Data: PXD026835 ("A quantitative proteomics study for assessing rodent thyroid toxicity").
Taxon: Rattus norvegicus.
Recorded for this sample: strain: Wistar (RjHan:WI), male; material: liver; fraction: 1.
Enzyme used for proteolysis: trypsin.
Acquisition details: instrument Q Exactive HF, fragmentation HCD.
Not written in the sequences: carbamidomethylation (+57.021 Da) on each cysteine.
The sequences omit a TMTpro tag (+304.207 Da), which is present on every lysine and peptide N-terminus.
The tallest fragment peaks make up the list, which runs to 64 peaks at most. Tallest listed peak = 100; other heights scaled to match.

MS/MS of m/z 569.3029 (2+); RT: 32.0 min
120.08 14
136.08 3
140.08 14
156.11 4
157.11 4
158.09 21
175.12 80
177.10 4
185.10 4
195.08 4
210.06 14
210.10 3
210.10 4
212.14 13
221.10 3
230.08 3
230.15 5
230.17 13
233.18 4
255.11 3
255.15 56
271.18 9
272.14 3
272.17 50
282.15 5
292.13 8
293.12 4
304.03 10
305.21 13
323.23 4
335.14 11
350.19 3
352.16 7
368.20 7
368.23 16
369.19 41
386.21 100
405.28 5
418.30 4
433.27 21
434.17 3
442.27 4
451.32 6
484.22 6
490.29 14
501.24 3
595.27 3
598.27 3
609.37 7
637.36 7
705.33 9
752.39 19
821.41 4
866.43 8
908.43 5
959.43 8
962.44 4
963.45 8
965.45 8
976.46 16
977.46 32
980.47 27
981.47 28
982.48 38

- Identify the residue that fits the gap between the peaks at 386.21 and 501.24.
  Observed 115.03, residue mass 115.03, matched to aspartate (D).

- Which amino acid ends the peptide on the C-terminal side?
  Arginine, R.

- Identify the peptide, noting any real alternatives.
  1) QGFDNPR: 0.99

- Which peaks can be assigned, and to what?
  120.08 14 F immonium
136.08 3 ?
140.08 14 ?
156.11 4 ?
157.11 4 y1-H2O
158.09 21 y1-NH3
175.12 80 y1
177.10 4 ?
185.10 4 ?
195.08 4 ?
210.06 14 ?
210.10 3 ?
210.10 4 ?
212.14 13 ?
221.10 3 ?
230.08 3 int. DN
230.15 5 ?
230.17 13 ?
233.18 4 ?
255.11 3 ?
255.15 56 y2-NH3
271.18 9 ?
272.14 3 ?
272.17 50 y2
282.15 5 ?
292.13 8 ?
293.12 4 ?
304.03 10 ?
305.21 13 cleaved tag
323.23 4 ?
335.14 11 ?
350.19 3 ?
352.16 7 ?
368.20 7 y3-H2O
368.23 16 ?
369.19 41 y3-NH3
386.21 100 y3
405.28 5 a1
418.30 4 ?
433.27 21 b1
434.17 3 int. GFDN
442.27 4 ?
451.32 6 ?
484.22 6 y4-NH3
490.29 14 b2
501.24 3 y4
595.27 3 ?
598.27 3 ?
609.37 7 a3
637.36 7 b3
705.33 9 y6
752.39 19 b4
821.41 4 ?
866.43 8 b5
908.43 5 ?
959.43 8 ?
962.44 4 ?
963.45 8 ?
965.45 8 ?
976.46 16 ?
977.46 32 ?
980.47 27 ?
981.47 28 ?
982.48 38 ?